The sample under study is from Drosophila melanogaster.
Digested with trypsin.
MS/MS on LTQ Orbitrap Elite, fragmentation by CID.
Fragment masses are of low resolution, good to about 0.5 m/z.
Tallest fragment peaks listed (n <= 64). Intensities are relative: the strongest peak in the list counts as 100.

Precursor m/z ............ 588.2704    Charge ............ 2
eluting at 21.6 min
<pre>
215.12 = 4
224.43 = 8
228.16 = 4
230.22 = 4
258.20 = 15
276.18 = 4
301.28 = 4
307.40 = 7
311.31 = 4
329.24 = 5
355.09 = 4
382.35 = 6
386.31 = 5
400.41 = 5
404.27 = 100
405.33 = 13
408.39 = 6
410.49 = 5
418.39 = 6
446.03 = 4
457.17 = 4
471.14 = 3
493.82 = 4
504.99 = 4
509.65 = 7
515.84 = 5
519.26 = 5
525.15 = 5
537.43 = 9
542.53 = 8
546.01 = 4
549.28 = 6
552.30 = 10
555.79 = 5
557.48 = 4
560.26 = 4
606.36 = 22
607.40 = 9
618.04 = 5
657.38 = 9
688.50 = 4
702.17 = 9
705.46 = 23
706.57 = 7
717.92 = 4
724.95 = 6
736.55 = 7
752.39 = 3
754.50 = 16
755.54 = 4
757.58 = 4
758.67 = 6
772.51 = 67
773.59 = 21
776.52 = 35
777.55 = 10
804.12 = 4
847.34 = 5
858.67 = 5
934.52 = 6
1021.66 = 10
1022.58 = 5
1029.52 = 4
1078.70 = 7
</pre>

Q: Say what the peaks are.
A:
307.40 → y2 +C[+57.0215]K
404.27 → y3 +P
519.26 → y4 +D
606.36 → y5 +S
705.46 → y6 +V
776.52 → y7 +A
934.52 → y9 +SA
1021.66 → y10 +S
1078.70 → y11 +G
329.24 → b4
400.41 → b5 +A
657.38 → b8 +AVS
772.51 → b9 +D
1029.52 → b11 +PC[+57.0215]
386.31 → y3-H2O
688.50 → y6-NH3
311.31 → b4-H2O
382.35 → b5-H2O
552.30 → b7-H2O
754.50 → b9-H2O
301.28 → a4
405.33 → y3 M+1
607.40 → y5 M+1
706.57 → y6 M+1
755.54 → b9-H2O M+1
773.59 → b9 M+1
777.55 → y7 M+1
1022.58 → y10 M+1

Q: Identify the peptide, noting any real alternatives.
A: PGSSAAVSDPC[+57.0215]K [99%]

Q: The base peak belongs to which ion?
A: Ion: y3. m/z: 404.27. Corresponds to the last 3 residues (PCK), charge 1+.